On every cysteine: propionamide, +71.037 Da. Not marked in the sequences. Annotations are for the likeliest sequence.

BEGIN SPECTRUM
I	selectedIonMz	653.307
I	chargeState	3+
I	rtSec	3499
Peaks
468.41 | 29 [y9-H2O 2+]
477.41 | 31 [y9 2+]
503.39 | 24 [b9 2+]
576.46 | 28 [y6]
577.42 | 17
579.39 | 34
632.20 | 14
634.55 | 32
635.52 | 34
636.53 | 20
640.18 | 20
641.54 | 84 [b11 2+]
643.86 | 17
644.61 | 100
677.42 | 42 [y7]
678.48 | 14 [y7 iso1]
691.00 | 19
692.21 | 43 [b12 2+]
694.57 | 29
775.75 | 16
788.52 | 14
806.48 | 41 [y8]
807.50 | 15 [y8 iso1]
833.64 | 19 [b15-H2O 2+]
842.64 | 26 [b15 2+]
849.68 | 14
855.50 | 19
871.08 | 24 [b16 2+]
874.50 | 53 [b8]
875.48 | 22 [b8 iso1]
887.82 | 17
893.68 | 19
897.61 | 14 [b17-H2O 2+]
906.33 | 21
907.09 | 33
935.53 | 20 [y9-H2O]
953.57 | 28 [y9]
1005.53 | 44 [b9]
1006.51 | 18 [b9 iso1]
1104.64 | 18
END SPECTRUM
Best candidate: DSEKLDSVMFETDSVGAK, almost certain
Chemical formula: C82H132N20O33S
Theoretical neutral mass: 1956.8986 Da
Explained intensity: 55%
Bonds covered: 7 of 17
Precursor neutral mass: 1956.899 Da
Order not shown by the fragments: D1-V8, D13-V15, A17-K18

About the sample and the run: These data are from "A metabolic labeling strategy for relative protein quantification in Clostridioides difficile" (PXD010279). The sample originates from Clostridioides difficile 630. Sample details: strain: 630Δerm; material: cells; extract: cytosolic protein fraction; medium: brain heart infusion (BHI) complex medium; time: late exponential phase; internal standard: 15N-labelled cells grown on 15N-CDCM. The proteins underwent trypsin digestion. Setup: LTQ Orbitrap Velos, CID. Fragment m/z values are accurate only to about 0.5.